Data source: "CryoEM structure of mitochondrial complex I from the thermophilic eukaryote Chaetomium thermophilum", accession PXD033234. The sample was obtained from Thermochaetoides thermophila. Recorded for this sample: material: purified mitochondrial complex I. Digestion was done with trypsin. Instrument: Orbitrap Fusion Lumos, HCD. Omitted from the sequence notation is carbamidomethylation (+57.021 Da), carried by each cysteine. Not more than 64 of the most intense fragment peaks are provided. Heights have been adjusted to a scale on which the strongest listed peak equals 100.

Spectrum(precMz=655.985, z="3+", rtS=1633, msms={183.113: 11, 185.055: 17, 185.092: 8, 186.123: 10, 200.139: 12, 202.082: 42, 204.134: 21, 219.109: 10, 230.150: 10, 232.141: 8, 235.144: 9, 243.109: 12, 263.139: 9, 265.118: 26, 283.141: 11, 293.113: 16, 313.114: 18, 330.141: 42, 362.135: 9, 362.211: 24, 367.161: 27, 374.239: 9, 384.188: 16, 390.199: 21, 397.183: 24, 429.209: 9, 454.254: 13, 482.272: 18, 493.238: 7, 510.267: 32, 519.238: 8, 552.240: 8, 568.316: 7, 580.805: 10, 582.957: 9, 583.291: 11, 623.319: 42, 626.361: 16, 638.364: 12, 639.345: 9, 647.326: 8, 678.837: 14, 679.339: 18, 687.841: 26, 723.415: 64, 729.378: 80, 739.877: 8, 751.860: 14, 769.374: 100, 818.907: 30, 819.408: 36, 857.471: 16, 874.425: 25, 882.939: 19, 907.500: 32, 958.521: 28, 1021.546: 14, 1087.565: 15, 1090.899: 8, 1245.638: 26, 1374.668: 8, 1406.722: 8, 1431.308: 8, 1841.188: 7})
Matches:
  SNQVYESAETKPLEGEGK 0.99
Chemical formula: C83H132N22O33 | Bonds covered: 12 of 17 | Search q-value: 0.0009 | From protein: ATP synthase subunit gamma (CTHT_0057740, G0SCM3) | Protein's organism: Chaetomium thermophilum | Neutral mass: 1964.933 Da | Peptide ends: one end was not made by the enzyme
Annotation:
- y2, 204.134
- y4, 390.199
- y5, 519.238
- y7, 729.378
- y8, 857.471
- y9, 958.521
- y10, 1087.565
- y12, 1245.638
- y12^2, 623.319
- y13, 1374.668
- y13^2, 687.841
- y14^2, 769.374
- y15^2, 818.907
- y16^2, 882.939
- b2, 202.082
- b3, 330.141
- b4, 429.209
- y2-H2O, 186.123
- y13-H2O^2, 678.837
- y16-NH3^2, 874.425
- b2-NH3, 185.055
- b3-NH3, 313.114
- int TK, 230.150
- int VY-CO, 235.144
- int NQ, 243.109
- int VY, 263.139
- int YE-CO, 265.118
- int YE, 293.113
- y13-H2O^2+i, 679.339
- y15^2+i, 819.408